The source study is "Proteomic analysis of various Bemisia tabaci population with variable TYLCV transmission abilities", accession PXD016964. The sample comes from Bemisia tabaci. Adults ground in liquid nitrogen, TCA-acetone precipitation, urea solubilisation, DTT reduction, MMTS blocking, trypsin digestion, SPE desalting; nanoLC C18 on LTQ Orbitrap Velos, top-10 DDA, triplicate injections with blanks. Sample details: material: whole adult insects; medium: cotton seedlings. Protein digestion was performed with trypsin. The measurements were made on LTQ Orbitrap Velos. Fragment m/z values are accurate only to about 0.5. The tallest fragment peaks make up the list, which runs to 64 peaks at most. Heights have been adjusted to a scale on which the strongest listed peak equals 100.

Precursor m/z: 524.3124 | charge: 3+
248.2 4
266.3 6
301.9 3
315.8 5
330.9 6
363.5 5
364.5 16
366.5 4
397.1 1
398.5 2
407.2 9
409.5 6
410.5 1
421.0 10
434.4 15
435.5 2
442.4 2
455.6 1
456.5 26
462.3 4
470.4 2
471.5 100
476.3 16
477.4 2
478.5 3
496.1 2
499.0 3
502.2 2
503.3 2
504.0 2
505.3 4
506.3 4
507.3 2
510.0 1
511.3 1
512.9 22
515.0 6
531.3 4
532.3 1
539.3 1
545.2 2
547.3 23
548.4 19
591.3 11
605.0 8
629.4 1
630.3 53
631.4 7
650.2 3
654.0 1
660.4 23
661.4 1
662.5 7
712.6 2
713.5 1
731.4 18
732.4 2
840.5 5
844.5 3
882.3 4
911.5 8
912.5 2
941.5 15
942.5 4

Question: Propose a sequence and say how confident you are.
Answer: KTGFPVPIAIALDTK (prob. 0.99)

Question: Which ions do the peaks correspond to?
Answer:
  248.2 y_2
  364.5 b_7^2
  421.0 b_8^2
  456.5 b_9^2
  471.5 y_9^2
  476.3 y_4
  477.4 y_4 isotope
  512.9 b_10^2
  531.3 b_5
  532.3 b_5 isotope
  547.3 y_5
  605.0 b_12^2
  630.3 b_6
  631.4 b_6 isotope
  660.4 y_6
  661.4 y_6 isotope
  731.4 y_7
  732.4 y_7 isotope
  840.5 b_8
  844.5 y_8
  911.5 b_9
  912.5 b_9 isotope
  941.5 y_9
  942.5 y_9 isotope

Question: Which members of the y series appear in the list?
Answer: y2, y4, y5, y6, y7, y8 and y9.

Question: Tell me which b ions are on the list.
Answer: b5, b6, b7, b8, b9, b10 and b12.